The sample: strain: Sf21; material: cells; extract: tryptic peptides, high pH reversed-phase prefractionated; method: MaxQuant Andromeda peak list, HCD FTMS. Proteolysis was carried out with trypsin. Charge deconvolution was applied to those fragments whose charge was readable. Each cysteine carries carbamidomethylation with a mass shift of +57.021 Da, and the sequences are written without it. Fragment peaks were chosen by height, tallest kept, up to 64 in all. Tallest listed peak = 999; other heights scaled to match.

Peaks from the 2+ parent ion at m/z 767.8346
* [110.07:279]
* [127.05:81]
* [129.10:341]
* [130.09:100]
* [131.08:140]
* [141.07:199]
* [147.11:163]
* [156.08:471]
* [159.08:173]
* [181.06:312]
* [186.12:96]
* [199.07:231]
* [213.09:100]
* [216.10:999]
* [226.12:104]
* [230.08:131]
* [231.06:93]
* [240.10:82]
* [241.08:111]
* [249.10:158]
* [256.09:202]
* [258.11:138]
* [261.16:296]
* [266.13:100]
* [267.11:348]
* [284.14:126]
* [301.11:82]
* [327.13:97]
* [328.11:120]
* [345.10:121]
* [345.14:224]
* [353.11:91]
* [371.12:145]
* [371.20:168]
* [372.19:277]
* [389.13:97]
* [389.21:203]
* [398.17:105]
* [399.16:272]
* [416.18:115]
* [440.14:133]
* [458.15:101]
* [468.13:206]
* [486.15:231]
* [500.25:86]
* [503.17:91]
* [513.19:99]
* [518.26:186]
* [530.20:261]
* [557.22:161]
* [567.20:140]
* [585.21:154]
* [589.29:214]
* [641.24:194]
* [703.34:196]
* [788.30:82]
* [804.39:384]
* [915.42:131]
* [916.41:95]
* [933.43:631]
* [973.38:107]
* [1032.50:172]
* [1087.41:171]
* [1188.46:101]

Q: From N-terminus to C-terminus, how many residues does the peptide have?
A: 14 amino acid residues.

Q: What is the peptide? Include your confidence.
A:
  GTDDNVETNAEQNK, probability 99%

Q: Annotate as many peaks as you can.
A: y1-H2O 129.10; y1-NH3 130.09; a2 131.08; b2-H2O 141.07; y1 147.11; b2 159.08; b3-H2O 256.09; y2 261.16; int(ETN-H2O) 327.13; int(DDN) 345.10; int(ETN) 345.14; b4-H2O 371.12; y3-H2O 371.20; y3-NH3 372.19; b4 389.13; y3 389.21; int(ETNA) 416.18; b5-NH3 486.15; y4-H2O 500.25; b5 503.17; y4 518.26; b6-NH3 585.21; y5 589.29; y6 703.34; y7 804.39; y8-H2O 915.42; y8 933.43; y9 1032.50

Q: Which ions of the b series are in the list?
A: b2, b4 and b5.

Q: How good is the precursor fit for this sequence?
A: The calculated value is m/z 767.8344, and the resulting error is +0.2 ppm.

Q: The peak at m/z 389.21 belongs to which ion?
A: The peak at m/z 389.21 comes from y3, that is, the last 3 residues (QNK), charge 1+.